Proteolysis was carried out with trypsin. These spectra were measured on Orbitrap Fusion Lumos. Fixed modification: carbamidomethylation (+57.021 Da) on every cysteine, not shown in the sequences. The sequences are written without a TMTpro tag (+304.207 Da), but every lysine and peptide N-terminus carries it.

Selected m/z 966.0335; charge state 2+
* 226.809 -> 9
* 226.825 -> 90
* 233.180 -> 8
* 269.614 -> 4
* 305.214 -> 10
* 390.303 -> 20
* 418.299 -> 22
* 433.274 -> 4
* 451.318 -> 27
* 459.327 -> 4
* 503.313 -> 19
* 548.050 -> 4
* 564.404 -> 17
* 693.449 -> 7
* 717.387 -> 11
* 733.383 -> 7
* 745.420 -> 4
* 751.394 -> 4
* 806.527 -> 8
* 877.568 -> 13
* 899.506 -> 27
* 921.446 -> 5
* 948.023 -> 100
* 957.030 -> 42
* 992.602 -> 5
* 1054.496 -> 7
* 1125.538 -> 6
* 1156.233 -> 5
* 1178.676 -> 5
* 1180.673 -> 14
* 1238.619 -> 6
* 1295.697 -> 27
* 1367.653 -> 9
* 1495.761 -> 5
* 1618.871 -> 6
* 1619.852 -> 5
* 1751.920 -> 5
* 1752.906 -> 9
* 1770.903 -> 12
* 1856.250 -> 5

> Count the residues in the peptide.
It contains 11 residues.

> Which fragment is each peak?
y1 +K: 451.32
y2 +L: 564.40
y3 +E: 693.45
y4 +L: 806.53
y5 +A: 877.57
y6 +D: 992.60
y8 +ST: 1180.67
y9 +D: 1295.70
b1 +I: 418.30
b3 +W(+31.99)D: 751.39
b6 +STD: 1054.50
b7 +A: 1125.54
b8 +L: 1238.62
b9 +E: 1367.65
y10-H2O: 1495.76
b3-H2O: 733.38
a1: 390.30
p-H2O++: 957.03
whole tag: 305.21

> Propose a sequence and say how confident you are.
IW(+31.99)DSTDALELK
Probability: 90%

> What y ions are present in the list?
y1, y2, y3, y4, y5, y6, y8 and y9.

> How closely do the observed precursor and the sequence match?
Against the calculated m/z of 966.0345, the error is -1.0 ppm.